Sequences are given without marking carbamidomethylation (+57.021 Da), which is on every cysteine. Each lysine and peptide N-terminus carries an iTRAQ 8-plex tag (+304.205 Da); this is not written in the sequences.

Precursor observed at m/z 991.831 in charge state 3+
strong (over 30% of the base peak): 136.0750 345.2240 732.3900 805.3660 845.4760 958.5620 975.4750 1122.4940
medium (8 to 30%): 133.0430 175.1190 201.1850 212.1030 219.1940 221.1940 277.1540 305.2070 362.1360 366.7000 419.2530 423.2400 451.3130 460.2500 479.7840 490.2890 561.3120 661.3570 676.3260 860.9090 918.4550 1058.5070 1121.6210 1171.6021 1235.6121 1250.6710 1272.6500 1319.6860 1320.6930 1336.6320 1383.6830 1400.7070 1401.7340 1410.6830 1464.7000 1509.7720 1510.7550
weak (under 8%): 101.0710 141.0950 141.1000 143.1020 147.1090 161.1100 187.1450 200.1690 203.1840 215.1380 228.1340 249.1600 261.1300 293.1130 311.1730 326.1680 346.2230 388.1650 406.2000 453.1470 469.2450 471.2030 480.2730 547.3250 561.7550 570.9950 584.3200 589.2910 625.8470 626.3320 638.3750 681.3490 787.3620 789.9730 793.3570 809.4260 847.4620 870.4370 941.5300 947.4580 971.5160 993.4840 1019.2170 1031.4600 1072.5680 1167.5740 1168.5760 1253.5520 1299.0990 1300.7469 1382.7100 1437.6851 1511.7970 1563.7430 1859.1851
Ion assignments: 175.1190 y1 +R; 345.2240 y3 +GL; 460.2500 y4 +D; 589.2910 y5 +E; 676.3260 y6 +S; 805.3660 y7 +E; 918.4550 y8 +I; 975.4750 y9 +G; 1122.4940 y10 +M(+15.99); 561.7550 y10^2; 1235.6121 y11 +I; 1336.6320 y12 +T; 1464.7000 y13 +Q; 1563.7430 y14 +V; 419.2530 b1 +N; 490.2890 b2 +A; 547.3250 b3 +G; 661.3570 b4 +N; 732.3900 b5 +A; 845.4760 b6 +I; 958.5620 b7 +L; 1121.6210 b8 +Y; 1250.6710 b9 +E; 1410.6830 b10 +C; 1509.7720 b11 +V; 787.3620 y7-H2O; 1058.5070 y10-CH4SO; 1400.7070 y13-CH4SO; 941.5300 b7-NH3; 187.1450 TI-CO internal; 215.1380 TI internal; 228.1340 VQ internal; 249.1600 LY-CO internal; 277.1540 LY internal; 293.1130 YE internal; 388.1650 CVQ internal; 101.0710 immonium Q; 133.0430 immonium C(cam); 136.0750 immonium Y
Proposed peptide: NAGNAILYECVQTIM(+15.99)GIESEDGLR (99%)
PTMs: oxidation on M15; Molecular formula: C118[13C]7H205N34[15N]O44S2; Matched intensity: 62%; Protein match: GAE domain-containing protein (PHATR_13511, B5Y3G8); Position in protein: 297-320; Protein's organism: Phaeodactylum tricornutum; Neutral mass: 2972.471 Da

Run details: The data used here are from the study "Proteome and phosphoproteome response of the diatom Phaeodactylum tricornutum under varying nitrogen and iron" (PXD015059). The sample was taken from Phaeodactylum tricornutum. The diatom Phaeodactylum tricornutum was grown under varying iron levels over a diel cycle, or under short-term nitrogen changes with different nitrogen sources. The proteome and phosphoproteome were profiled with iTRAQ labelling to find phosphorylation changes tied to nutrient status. The protease here was trypsin. What were the spectra measured on? LTQ Orbitrap Velos.